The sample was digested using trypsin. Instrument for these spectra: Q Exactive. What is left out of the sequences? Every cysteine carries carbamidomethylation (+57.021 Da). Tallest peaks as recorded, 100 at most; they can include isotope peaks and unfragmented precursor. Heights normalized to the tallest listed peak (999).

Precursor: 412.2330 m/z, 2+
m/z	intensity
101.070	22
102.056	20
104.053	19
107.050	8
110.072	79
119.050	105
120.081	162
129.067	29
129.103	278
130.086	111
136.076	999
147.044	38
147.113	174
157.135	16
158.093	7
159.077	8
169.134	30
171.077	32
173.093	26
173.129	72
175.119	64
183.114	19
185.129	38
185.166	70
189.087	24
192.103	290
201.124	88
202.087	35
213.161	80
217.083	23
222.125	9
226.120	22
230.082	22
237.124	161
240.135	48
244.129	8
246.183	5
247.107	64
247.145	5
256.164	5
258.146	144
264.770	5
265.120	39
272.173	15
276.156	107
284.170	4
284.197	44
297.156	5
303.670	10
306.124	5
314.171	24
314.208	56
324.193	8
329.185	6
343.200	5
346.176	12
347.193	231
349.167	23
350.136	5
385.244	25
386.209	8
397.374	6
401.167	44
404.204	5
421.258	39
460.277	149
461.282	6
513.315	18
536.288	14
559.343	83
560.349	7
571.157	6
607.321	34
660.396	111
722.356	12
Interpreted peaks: {"136.076": "immonium Y", "129.103": "y1-H2O", "347.193": "y3", "147.113": "y1", "237.124": "a2", "460.277": "y4", "258.146": "y2-H2O", "130.086": "y1-NH3", "660.396": "y6", "276.156": "y2", "201.124": "internal TV", "559.343": "y5", "213.161": "internal VL", "173.129": "internal TV-CO", "185.166": "internal VL-CO", "247.107": "b2-H2O", "314.208": "internal TVL", "284.197": "internal VLA", "265.120": "b2", "185.129": "internal LA", "385.244": "internal TVLA", "314.171": "internal LAE", "102.056": "immonium E", "183.114": "internal TV-H2O", "157.135": "internal LA-CO", "346.176": "b3-H2O", "560.349": "y5 M+1", "329.185": "y3-H2O", "461.282": "y4 M+1"}
Shortlist:
#1 YTVLAEK	0.99
PTMs: none; Molecular formula: C38H62N8O12; Calculated mass: 822.4487 Da; Mass error: +3.3 ppm; Share of listed intensity explained: 70%; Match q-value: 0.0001; Measured neutral mass: 822.451 Da; Residues whose order the peaks leave open: none